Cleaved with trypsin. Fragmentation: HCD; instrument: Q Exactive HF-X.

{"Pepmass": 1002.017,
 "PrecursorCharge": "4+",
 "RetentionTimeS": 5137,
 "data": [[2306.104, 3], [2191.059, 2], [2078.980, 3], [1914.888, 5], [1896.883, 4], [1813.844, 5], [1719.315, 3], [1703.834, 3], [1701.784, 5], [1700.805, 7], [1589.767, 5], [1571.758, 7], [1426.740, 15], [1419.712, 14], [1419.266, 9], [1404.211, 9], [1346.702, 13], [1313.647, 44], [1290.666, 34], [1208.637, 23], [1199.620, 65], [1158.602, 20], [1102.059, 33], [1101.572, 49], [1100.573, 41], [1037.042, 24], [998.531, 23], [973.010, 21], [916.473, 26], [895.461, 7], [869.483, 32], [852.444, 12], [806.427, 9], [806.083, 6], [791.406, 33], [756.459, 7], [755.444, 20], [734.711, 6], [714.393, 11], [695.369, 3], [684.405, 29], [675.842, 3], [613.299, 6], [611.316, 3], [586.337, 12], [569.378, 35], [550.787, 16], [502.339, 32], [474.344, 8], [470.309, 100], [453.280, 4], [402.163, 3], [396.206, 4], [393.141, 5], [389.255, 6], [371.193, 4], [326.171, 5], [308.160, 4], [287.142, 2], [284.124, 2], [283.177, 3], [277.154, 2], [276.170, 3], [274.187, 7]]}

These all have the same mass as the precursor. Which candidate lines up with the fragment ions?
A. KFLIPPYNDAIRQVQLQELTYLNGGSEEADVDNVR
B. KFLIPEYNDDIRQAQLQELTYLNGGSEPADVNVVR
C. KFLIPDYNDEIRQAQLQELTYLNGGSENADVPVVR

The answer is C.

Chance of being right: 99%
Peaks accounted for:
274.187 → y2
276.170 → b2
277.154 → int YL
326.171 → int IPD
371.193 → int LQE
389.255 → b3
393.141 → int DYN
402.163 → int SENA
453.280 → y4-NH3
470.309 → y4
474.344 → a4
502.339 → b4
569.378 → y5
611.316 → b15+++
684.405 → y6
734.711 → b18+++
755.444 → y7
806.083 → b20+++
852.444 → b14++
869.483 → y8
916.473 → b15++
973.010 → b16++
998.531 → y9
1037.042 → b17++
1101.572 → b18++
1208.637 → b20++
1313.647 → y13
1346.702 → b22++
1426.740 → y14
1703.834 → y30++